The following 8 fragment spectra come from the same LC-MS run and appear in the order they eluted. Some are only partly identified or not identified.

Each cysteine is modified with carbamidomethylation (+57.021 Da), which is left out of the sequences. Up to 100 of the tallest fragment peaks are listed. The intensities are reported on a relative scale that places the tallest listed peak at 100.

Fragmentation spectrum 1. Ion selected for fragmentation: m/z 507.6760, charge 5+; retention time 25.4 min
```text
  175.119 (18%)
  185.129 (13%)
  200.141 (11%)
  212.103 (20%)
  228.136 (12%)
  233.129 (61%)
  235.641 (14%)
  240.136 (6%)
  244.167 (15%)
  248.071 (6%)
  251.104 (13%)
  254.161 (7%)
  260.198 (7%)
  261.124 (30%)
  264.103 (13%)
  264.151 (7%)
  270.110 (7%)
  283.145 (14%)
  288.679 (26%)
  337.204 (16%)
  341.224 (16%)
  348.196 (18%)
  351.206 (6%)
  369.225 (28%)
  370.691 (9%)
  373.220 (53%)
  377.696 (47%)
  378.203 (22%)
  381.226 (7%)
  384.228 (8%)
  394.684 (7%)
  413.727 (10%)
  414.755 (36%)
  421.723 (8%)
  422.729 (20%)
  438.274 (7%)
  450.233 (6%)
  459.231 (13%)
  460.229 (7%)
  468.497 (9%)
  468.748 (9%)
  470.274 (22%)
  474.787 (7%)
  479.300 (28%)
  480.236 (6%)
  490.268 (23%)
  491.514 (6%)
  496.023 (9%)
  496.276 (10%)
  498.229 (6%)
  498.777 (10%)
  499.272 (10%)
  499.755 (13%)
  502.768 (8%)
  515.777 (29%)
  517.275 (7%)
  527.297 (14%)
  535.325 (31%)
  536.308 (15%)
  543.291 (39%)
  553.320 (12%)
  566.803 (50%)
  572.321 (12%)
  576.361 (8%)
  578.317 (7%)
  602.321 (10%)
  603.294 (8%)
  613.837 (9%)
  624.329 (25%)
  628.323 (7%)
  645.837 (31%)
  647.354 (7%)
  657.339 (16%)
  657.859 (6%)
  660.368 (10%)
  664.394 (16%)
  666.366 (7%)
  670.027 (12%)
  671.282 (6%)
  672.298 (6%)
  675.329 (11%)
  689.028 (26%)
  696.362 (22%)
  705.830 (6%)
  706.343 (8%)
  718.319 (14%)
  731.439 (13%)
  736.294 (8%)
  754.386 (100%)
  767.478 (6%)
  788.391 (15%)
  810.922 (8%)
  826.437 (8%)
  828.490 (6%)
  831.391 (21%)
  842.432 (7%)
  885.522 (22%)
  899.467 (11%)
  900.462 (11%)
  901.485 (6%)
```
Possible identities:
#1 RPPGQKPGPDLTSAPGR(+14.02)GSHGPPTR (prob. 0.80)
Labelled peaks: y1 175.119; y4^2 235.641; b2 254.161; y5^2 264.151; internal GPD 270.110; y3 373.220; y11^3 378.203; b7^2 381.226; y4 470.274; b10^2 515.777; y5 527.297; y11^2 566.803; b11^2 572.321; y12^2 602.321; b12-H2O^2 613.837; b19^3 624.329; y13^2 645.837; b6 664.394; b13^2 666.366; b20^3 670.027; b21^3 689.028; y14^2 696.362

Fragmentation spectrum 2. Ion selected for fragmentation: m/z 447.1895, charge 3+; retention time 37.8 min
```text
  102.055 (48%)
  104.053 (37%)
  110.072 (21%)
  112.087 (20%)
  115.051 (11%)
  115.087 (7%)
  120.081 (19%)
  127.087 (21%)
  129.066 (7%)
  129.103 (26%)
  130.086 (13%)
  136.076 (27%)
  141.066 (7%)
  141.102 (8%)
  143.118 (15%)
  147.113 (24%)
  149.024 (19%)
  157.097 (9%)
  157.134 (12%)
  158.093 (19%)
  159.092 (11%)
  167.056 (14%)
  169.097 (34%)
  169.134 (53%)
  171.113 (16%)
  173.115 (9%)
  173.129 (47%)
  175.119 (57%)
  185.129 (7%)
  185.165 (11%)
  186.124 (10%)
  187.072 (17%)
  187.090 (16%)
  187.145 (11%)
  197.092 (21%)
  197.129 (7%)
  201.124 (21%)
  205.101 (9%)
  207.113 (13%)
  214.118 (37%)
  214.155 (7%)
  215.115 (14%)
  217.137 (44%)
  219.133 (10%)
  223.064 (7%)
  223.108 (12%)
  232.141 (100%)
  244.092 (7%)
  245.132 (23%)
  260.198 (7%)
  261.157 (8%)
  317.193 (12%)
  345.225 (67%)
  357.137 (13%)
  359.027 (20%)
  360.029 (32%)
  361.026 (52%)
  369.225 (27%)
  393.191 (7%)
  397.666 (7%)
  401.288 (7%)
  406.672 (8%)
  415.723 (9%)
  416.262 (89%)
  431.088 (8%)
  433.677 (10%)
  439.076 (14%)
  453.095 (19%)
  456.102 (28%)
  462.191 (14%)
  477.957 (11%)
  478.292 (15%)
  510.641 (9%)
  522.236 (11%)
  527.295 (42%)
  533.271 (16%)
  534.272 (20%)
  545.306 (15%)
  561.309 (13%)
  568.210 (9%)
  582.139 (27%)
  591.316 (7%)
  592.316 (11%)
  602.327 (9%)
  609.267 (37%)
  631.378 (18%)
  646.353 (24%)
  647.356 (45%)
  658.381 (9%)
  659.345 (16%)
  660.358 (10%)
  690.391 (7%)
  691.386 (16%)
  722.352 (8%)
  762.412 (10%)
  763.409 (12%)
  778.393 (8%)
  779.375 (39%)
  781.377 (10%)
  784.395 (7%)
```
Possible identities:
#1 VNADEVGGEALGR with an iron(III) ion in place of three protons (+52.911 Da); the site is not settled (prob. 0.90)
Labelled peaks: imm E 102.055; imm R-NH3 112.087; y1-NH3 158.093; y3^2 173.115; y1 175.119; a2 186.124; b2-NH3 197.092; b2 214.118; y2-NH3 215.115; y2 232.141; internal GGE 244.092; y3 345.225; y4 416.262; b4 453.095; y5-H2O 527.295; y5 545.306; b5 582.139; y6 602.327; y7 659.345

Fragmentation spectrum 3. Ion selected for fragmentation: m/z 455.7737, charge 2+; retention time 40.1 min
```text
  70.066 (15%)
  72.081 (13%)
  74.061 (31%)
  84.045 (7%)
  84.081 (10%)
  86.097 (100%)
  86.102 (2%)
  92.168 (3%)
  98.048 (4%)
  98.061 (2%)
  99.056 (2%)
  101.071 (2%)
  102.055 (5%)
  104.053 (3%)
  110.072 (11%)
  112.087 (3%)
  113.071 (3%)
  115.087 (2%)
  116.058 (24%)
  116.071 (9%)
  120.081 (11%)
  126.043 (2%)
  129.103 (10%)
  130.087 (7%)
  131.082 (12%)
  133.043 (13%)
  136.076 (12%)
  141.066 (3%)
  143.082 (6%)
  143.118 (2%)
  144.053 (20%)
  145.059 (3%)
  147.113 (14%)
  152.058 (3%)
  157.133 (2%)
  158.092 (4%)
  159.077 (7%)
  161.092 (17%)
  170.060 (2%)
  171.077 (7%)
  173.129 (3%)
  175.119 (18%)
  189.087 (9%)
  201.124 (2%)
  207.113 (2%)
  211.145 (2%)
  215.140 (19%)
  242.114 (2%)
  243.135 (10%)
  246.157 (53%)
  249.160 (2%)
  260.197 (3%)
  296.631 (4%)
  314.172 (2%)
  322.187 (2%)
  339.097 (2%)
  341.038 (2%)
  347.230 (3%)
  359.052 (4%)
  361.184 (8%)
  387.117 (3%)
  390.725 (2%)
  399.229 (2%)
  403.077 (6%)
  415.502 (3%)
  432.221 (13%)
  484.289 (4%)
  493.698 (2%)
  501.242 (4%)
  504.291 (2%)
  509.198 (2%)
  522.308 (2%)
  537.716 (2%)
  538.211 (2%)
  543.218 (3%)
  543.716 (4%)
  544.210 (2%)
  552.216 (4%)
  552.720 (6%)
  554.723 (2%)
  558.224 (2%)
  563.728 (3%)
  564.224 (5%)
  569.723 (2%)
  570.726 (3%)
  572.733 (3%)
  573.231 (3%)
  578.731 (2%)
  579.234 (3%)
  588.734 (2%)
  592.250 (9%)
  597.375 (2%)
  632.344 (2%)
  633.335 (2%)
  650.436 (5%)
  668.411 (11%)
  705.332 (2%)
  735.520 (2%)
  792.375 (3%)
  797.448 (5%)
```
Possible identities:
#1 LEALHSIK (prob. 0.95)
Mods: none | Intensity explained: 33% | Backbone bonds with an ion: 7 of 7 | Cleavage: one end was not made by the enzyme | Order not shown by the fragments: none
Labelled peaks: imm E-H2O 84.045; imm K-NH3 84.081; imm L/I 86.097; imm E 102.055; imm H 110.072; y1-H2O 129.103; y1-NH3 130.087; y1 147.113; a2 215.140; b2 243.135; y2 260.197; b3 314.172; internal ALH 322.187; y3 347.230; y7^2 399.229; y4 484.289; y5 597.375; b6-H2O 633.335; y6 668.411; y7 797.448

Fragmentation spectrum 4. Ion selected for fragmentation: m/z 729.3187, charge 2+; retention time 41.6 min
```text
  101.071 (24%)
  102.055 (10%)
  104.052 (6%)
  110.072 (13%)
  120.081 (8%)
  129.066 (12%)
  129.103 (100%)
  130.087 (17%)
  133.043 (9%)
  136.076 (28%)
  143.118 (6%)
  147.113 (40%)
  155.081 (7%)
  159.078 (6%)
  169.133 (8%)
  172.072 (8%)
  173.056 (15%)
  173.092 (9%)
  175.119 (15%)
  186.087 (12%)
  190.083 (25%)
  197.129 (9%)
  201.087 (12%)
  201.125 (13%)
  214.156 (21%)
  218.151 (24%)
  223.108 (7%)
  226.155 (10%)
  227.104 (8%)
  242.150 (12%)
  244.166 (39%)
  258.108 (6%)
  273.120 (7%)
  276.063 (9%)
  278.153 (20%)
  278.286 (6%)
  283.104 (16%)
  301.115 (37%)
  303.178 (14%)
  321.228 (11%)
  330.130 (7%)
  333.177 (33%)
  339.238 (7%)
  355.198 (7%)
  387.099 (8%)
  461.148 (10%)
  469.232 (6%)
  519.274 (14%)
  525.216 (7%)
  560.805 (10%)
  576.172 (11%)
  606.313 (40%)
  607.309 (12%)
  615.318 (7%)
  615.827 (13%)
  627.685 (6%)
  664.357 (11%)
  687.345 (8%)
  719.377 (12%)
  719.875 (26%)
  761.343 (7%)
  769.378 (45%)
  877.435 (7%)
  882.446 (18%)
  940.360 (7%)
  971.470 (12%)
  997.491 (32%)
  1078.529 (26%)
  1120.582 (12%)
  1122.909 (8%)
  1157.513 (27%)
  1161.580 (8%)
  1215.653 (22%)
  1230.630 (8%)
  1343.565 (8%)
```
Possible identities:
#1 N(+0.98)GQCDLYSSVDAK (prob. 0.95)
Mods: deamidation on N1 | Intensity explained: 48% | Backbone bonds with an ion: 10 of 12 | Order not shown by the fragments: N1-G2, S9-V10
Labelled peaks: imm Q 101.071; y1-H2O 129.103; y1-NH3 130.087; imm C(cam) 133.043; imm Y 136.076; y1 147.113; b2 173.056; y2-NH3 201.125; y2 218.151; a3 273.120; b3-H2O 283.104; b3 301.115; y3 333.177; b4 461.148; y5 519.274; b5 576.172; y6 606.313; y7 769.378; y8 882.446; y9 997.491; y10 1157.513

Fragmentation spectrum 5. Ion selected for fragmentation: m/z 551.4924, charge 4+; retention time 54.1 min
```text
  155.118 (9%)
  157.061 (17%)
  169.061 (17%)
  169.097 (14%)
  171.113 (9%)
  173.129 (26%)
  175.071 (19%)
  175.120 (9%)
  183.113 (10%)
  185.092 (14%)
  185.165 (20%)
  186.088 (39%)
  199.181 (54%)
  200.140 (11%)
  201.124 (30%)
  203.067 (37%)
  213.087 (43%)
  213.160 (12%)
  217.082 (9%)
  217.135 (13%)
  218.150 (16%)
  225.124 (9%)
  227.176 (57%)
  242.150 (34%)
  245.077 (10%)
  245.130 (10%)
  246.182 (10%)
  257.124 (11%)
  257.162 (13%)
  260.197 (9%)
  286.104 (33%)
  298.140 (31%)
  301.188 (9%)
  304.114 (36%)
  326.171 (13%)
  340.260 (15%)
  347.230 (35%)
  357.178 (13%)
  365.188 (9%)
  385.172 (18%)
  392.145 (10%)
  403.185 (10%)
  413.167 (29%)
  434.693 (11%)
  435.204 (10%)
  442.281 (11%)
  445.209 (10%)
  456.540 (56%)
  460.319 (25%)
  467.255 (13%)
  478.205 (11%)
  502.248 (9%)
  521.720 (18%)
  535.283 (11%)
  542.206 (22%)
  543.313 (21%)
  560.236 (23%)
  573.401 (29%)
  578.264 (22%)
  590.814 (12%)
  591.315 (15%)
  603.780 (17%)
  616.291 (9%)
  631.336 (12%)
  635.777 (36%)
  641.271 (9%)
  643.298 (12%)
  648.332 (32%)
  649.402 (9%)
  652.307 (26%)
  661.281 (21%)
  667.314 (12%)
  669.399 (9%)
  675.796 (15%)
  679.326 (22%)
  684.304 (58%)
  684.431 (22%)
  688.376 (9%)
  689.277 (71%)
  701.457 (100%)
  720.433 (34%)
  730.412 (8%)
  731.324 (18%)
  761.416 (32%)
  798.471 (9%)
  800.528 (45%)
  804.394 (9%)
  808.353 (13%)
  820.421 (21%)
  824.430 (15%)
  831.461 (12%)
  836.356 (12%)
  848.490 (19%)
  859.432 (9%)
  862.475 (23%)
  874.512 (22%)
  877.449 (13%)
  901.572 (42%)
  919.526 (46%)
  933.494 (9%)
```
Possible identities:
#1 FPAEDEFPDLSSHN(+0.98)NHM(+15.99)AK (prob. 0.90)
#2 FPAEDEFPDLSSHNN(+0.98)HM(+15.99)AK (prob. 0.05)
Mods: deamidation on N14 and oxidation on M17 | Intensity explained: 33% | Backbone bonds with an ion: 15 of 18 | Order not shown by the fragments: F1-P2, A3-E4, A18-K19
Labelled peaks (first sequence): y2-H2O 200.140; y2-NH3 201.124; a2 217.135; y2 218.150; b2 245.130; internal PAE 298.140; y3-CH4SO 301.188; internal PDL 326.171; y3 365.188; internal DEF 392.145; internal DLSS 403.185; internal PAED 413.167; y7^2 434.693; b4 445.209; y12^3 456.540; y8^2 478.205; y4 502.248; y9^2 521.720; internal PAEDE 542.206; b5 560.236; y10^2 578.264; y11-CH4SO^2 603.780; y5 616.291; y11^2 635.777; y12-CH4SO^2 652.307; a6 661.281; y6-CH4SO 667.314; y12-NH3^2 675.796; y12^2 684.304; b6 689.277; y6 731.324; a7 808.353; b7 836.356

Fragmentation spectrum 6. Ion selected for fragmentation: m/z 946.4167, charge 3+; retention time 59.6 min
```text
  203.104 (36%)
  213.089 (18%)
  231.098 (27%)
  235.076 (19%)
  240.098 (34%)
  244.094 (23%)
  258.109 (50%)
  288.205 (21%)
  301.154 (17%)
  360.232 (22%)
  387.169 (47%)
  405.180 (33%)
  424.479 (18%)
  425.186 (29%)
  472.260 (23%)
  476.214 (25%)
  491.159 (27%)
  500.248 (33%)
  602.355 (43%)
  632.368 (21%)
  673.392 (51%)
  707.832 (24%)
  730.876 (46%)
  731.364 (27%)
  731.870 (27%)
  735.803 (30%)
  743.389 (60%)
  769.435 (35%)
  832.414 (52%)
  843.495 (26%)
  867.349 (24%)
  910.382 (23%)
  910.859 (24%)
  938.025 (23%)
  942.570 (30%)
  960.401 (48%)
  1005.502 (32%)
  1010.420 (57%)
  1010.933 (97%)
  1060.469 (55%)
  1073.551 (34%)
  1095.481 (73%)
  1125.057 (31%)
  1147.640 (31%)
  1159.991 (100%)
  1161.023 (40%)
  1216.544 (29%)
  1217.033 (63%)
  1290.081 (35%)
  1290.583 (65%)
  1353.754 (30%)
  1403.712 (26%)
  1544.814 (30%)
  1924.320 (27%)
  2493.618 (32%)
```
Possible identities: no confident match

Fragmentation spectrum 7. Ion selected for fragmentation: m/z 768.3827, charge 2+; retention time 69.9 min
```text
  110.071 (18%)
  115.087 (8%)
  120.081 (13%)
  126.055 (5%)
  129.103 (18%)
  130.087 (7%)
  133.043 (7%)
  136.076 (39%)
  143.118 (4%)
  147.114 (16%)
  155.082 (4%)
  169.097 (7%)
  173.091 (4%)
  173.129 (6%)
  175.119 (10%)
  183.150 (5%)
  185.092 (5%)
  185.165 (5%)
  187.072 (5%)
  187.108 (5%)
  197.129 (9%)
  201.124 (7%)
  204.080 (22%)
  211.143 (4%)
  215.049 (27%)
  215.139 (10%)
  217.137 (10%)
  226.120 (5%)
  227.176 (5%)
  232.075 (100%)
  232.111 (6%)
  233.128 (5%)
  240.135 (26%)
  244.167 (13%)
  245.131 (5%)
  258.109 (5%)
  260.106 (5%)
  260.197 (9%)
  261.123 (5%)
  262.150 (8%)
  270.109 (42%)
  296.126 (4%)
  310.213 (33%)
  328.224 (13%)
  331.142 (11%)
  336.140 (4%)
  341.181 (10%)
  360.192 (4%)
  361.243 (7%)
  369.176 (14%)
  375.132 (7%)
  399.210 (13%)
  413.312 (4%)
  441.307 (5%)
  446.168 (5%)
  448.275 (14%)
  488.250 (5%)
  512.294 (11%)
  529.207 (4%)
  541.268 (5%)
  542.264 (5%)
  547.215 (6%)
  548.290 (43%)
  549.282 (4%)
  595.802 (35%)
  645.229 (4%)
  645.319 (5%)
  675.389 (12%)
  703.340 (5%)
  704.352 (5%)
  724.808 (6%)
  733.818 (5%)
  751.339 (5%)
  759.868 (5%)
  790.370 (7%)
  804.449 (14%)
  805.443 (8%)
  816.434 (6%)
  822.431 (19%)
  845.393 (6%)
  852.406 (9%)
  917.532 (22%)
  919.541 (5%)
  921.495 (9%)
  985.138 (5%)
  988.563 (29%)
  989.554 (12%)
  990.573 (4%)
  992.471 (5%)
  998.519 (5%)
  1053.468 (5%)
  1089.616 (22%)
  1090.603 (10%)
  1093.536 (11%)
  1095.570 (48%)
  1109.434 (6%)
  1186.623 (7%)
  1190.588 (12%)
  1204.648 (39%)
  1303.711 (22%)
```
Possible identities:
#1 ACVDTALENLSTLK selected as M+1 (prob. 0.90)
Mods: only the fixed ones | Intensity explained: 33% | Backbone bonds with an ion: 10 of 13 | Order not shown by the fragments: A1-C2, E8-L10
Labelled peaks: y1-H2O 129.103; y1-NH3 130.087; imm C(cam) 133.043; y1 147.114; a2 204.080; b2 232.075; y2 260.197; b3 331.142; y3 361.243; internal CVD 375.132; b4 446.168; y4 448.275; b5-H2O 529.207; b5 547.215; y7 804.449; y8 917.532; y9 988.563; y10 1089.616; y11-H2O 1186.623; y11 1204.648; y12 1303.711

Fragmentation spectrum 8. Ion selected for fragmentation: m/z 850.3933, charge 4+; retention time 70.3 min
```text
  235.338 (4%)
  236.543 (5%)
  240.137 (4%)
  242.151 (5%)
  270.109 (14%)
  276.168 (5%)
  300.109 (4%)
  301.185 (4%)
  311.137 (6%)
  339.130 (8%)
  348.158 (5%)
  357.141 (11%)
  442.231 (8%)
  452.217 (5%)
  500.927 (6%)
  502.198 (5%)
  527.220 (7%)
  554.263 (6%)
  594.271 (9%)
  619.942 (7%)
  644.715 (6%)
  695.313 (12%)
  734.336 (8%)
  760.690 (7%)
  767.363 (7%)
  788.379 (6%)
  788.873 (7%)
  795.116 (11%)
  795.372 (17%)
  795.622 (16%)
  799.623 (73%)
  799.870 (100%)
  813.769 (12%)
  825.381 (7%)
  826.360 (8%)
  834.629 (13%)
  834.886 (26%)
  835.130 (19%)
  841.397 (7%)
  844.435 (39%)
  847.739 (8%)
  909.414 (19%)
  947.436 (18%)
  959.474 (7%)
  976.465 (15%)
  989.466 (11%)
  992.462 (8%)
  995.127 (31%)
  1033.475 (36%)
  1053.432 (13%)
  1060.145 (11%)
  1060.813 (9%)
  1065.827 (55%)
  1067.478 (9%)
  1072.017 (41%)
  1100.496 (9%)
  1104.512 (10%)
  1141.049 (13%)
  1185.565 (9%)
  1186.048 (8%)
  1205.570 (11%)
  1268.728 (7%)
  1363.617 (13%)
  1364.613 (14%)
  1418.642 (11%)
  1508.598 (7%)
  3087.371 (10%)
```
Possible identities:
#1 TTPDGSIGEMEHPEN(+0.98)DLRPLPDVAMTGTCTR (prob. 0.50)
#2 TTPDGSIGEMEHPENDLRPLPDVAMTGTCTR selected as M+1 (prob. 0.30)
Labelled peaks (first sequence): y2 276.168; y6^2 348.158; y5 594.271; y6 695.313; y29^4 799.870; y7 826.360; y15^2 844.435; y22^3 847.739; y25^3 947.436; y17^2 959.474; y26^3 976.465; y20^2 1141.049; y21^2 1205.570

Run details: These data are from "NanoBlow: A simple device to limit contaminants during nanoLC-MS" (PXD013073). Sample: Mus musculus. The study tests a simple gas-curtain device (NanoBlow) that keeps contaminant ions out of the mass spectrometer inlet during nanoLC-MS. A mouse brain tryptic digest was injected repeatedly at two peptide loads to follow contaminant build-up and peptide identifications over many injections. Recorded for this sample: material: brain tryptic digest; dose: 100 ng peptide injected. The protein sample was treated with trypsin for digestion. For these measurements the instrument was Q Exactive and fragmentation was done by HCD.